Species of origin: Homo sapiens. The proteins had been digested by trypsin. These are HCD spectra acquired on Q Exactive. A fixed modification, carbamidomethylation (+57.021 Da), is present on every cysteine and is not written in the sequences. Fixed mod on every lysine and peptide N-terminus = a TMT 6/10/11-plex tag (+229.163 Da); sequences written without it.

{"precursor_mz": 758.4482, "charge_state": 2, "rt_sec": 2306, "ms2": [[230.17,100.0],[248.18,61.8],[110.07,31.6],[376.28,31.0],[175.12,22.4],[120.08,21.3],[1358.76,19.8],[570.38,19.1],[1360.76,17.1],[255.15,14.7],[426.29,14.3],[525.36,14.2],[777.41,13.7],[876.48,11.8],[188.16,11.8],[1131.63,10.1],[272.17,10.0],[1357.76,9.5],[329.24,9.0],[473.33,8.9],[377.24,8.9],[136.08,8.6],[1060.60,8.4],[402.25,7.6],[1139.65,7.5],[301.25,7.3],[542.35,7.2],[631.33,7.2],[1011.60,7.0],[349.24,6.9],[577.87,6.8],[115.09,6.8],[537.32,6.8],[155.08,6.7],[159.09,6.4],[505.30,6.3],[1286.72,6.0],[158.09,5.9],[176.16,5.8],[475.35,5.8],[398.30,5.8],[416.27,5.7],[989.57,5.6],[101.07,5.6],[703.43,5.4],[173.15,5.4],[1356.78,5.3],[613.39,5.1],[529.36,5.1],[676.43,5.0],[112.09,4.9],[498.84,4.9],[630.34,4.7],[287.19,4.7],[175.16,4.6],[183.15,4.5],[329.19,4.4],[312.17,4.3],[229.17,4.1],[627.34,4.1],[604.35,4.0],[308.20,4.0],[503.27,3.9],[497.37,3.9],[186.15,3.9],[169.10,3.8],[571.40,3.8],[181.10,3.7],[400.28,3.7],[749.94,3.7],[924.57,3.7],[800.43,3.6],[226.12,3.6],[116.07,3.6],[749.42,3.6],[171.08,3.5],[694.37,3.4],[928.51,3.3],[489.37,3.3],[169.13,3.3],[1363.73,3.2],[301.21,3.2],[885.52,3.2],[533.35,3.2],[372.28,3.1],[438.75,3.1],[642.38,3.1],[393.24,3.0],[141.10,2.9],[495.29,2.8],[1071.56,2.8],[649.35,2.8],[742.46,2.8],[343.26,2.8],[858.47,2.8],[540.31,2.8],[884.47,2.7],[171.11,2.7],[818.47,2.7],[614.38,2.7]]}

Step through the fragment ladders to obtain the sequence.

For the precursor at m/z 758.4482 in charge state 2+, the neutral mass is 1514.882 Da.

In the y series, reading runs from the C-terminus and begins at water plus a proton (19.018):
y1 175.12: +156.10 = R
y2 272.17: +97.05 = P
y(n) 924.57: +652.40 = a stretch that the mass alone does not identify
y(n) 1011.60: +87.03 = S
y(n) 1139.65: +128.05 = Q
How far from the last y ion to MH+? 376.24 = F with the terminal +229.16

The b ions, taken from the N-terminus, build up from a proton (1.007):
b1 377.24: +376.23 = F with the terminal +229.16
b2 505.30: +128.06 = Q
b4 649.35: +144.05 = a mass that would fit G + S
b5 777.41: +128.06 = Q
b6 876.48: +99.07 = V
b7 989.57: +113.09 = L/I
b8 1060.60: +71.03 = A
b9 1131.63: +71.03 = A
From the final b ion to the whole peptide (MH+ minus water): 366.25 = a stretch that the mass alone does not identify

Across the two ladders, b 649.35 to the complement of y 924.57: 57.02 = G
Across the two ladders, b 1131.63 to the complement of y 272.17: 113.10 = L/I

The assignment is FQSGQVLAALPR, and calculation gives its mass as 1514.877 Da. The mass differences alone cannot distinguish L from I.

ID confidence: 0.99
Ions assigned: y1 at 175.12; y2 at 272.17; y9 at 924.57; y10 at 1011.60; y11 at 1139.65; b1 at 377.24; b2 at 505.30; b4 at 649.35; b5 at 777.41; b6 at 876.48; b7 at 989.57; b8 at 1060.60; b9 at 1131.63; y1-NH3 at 158.09; y2-NH3 at 255.15; b6-H2O at 858.47; a1 at 349.24; a5 at 749.42; p-NH3++ at 749.94; immonium Q at 101.07; immonium R-NH3 at 112.09; immonium F at 120.08; whole tag at 230.17